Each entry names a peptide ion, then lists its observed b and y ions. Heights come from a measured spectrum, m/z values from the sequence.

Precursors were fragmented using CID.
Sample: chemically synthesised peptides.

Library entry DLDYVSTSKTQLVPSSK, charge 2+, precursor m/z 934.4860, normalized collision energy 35
* 321.177	4 = y3
* 344.145	9 = b3
* 418.230	100 = y4
* 430.248	1 = y8 2+
* 494.295	1 = y9 2+
* 505.245	1 = b9 2+
* 507.209	8 = b4
* 517.298	13 = y5
* 537.811	1 = y10 2+
* 588.335	1 = y11 2+
* 606.277	7 = b5
* 630.382	6 = y6
* 631.851	6 = y12 2+
* 676.341	2 = b12 2+
* 681.385	7 = y13 2+
* 693.309	3 = b6
* 725.875	1 = b13 2+
* 758.441	13 = y7
* 762.917	31 = y14 2+
* 774.401	1 = b14 2+
* 794.357	3 = b7
* 820.430	12 = y15 2+
* 859.488	21 = y8
* 861.433	1 = b16 2+
* 876.973	20 = y16 2+
* 881.389	5 = b8
* 987.583	11 = y9
* 1009.484	2 = b9
* 1074.615	19 = y10
* 1110.531	5 = b10
* 1175.663	17 = y11
* 1238.590	7 = b11
* 1262.695	57 = y12
* 1351.674	14 = b12
* 1361.763	13 = y13
* 1450.742	87 = b13
* 1524.827	2 = y14
* 1547.795	1 = b14
* 1634.827	2 = b15
* 1639.854	1 = y15
* 1721.859	2 = b16

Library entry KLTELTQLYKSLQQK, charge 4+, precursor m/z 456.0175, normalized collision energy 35
* 138.089	1 = y2 2+
* 147.113	1 = y1
* 172.121	1 = b3 2+
* 202.119	1 = y3 2+
* 236.642	1 = b4 2+
* 242.186	1 = b2
* 244.485	1 = y6 3+
* 275.171	1 = y2
* 293.184	1 = b5 2+
* 302.177	1 = y5 2+
* 336.534	2 = y8 3+
* 343.708	15 = b6 2+
* 366.224	1 = y6 2+
* 379.221	8 = y9 3+
* 403.230	2 = y3
* 407.737	6 = b7 2+
* 412.903	11 = y10 3+
* 447.756	100 = y7 2+
* 450.598	1 = y11 3+
* 464.279	3 = b8 2+
* 472.277	4 = b4
* 473.613	2 = b12 3+
* 493.612	1 = y12 3+
* 504.298	20 = y8 2+
* 516.299	1 = b13 3+
* 516.314	1 = y4
* 527.294	1 = y13 3+
* 545.811	1 = b9 2+
* 558.986	6 = b14 3+
* 564.989	1 = y14 3+
* 568.327	37 = y9 2+
* 585.361	9 = b5
* 603.346	2 = y5
* 609.858	2 = b10 2+
* 618.851	7 = y10 2+
* 653.374	2 = b11 2+
* 675.393	2 = y11 2+
* 686.408	4 = b6
* 731.441	2 = y6
* 739.914	1 = y12 2+
* 773.946	1 = b13 2+
* 790.438	1 = y13 2+
* 814.467	2 = b7
* 894.504	1 = y7
* 927.551	1 = b8
* 1007.588	1 = y8
* 1090.614	1 = b9

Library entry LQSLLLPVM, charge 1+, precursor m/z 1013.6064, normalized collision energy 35
* 329.182	1 = b3
* 346.180	6 = y3
* 442.266	2 = b4
* 459.264	14 = y4
* 555.350	15 = b5
* 572.348	2 = y5
* 668.434	100 = b6
* 685.432	1 = y6
* 765.487	3 = b7
* 772.464	4 = y7
* 864.555	26 = b8
* 900.522	1 = y8

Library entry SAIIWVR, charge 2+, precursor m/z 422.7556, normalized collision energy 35
* 159.076	16 = b2
* 175.119	8 = y1
* 272.160	46 = b3
* 274.187	11 = y2
* 287.179	1 = y4 2+
* 343.721	76 = y5 2+
* 379.240	4 = y6 2+
* 385.245	41 = b4
* 460.267	74 = y3
* 571.324	9 = b5
* 573.351	100 = y4
* 670.392	7 = b6
* 686.435	59 = y5
* 757.472	1 = y6

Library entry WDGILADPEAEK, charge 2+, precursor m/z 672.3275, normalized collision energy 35
* 276.155	1 = y2
* 302.114	8 = b2
* 347.193	2 = y3
* 359.135	12 = b3
* 380.180	1 = y7 2+
* 472.219	23 = b4
* 476.235	1 = y4
* 493.264	1 = y9 2+
* 573.288	32 = y5
* 579.288	5 = y11 2+
* 585.303	16 = b5
* 656.340	15 = b6
* 688.315	26 = y6
* 759.352	56 = y7
* 771.367	14 = b7
* 872.436	100 = y8
* 985.520	5 = y9
* 997.463	2 = b9
* 1042.542	24 = y10
* 1068.500	1 = b10
* 1157.568	3 = y11
* 1197.542	3 = b11

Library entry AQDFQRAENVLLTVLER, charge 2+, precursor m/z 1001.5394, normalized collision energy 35
* 304.162	1 = y2
* 315.130	1 = b3
* 417.246	2 = y3
* 462.198	1 = b4
* 473.723	1 = b8 2+
* 516.314	2 = y4
* 530.744	1 = b9 2+
* 580.278	2 = b10 2+
* 590.257	1 = b5
* 593.346	1 = y10 2+
* 617.362	4 = y5
* 628.864	1 = y11 2+
* 636.820	1 = b11 2+
* 693.362	1 = b12 2+
* 706.915	2 = y12 2+
* 730.446	4 = y6
* 743.886	1 = b13 2+
* 746.358	4 = b6
* 770.944	2 = y13 2+
* 793.420	1 = b14 2+
* 817.395	2 = b7
* 843.530	6 = y7
* 844.478	100 = y14 2+
* 849.962	1 = b15 2+
* 901.992	3 = y15 2+
* 914.484	1 = b16 2+
* 942.598	3 = y8
* 946.438	8 = b8
* 1056.641	12 = y9
* 1060.481	3 = b9
* 1159.549	4 = b10
* 1185.684	5 = y10
* 1256.721	12 = y11
* 1272.633	5 = b11
* 1385.717	5 = b12
* 1412.822	1 = y12
* 1486.765	2 = b13
* 1540.881	1 = y13
* 1585.833	2 = b14
* 1687.949	1 = y14
* 1698.917	1 = b15
* 1802.976	1 = y15
* 1827.960	7 = b16